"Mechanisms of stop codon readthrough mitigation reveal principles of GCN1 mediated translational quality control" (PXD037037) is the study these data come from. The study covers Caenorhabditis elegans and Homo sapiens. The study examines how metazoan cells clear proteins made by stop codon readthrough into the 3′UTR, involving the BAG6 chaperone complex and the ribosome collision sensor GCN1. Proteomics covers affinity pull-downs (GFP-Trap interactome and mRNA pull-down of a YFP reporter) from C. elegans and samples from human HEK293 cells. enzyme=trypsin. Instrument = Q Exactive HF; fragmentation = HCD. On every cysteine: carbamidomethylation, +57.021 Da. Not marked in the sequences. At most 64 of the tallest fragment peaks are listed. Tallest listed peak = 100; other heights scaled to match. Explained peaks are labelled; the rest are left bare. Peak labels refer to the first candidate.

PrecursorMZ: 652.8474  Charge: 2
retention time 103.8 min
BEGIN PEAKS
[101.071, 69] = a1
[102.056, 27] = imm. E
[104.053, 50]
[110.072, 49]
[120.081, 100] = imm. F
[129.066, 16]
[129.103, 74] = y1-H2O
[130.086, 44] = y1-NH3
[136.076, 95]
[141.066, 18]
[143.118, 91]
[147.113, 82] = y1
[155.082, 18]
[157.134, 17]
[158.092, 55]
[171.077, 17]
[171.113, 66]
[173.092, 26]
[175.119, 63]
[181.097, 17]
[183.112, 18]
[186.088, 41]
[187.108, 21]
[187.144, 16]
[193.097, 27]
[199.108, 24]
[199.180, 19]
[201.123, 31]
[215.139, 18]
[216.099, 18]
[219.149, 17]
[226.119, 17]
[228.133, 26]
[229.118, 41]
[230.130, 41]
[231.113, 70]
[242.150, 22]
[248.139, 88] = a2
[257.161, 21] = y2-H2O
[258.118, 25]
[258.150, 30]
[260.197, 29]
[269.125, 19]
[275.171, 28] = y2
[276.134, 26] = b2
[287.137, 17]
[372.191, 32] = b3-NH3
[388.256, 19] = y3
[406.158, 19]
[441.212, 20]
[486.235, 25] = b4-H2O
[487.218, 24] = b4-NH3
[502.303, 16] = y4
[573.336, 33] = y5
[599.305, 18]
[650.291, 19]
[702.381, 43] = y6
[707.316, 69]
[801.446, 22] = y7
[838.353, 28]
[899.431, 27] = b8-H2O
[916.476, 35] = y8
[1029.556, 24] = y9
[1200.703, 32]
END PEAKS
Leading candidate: QFLDVEANLQK (confidence 0.99)
Elemental formula: C58H93N15O19; Matched intensity: 38%; Cleavages seen: 9 of 10; Protein: Protein orai (orai-1, Q09232); Position in protein: 272-282; Residues the ladder does not order: Q1-F2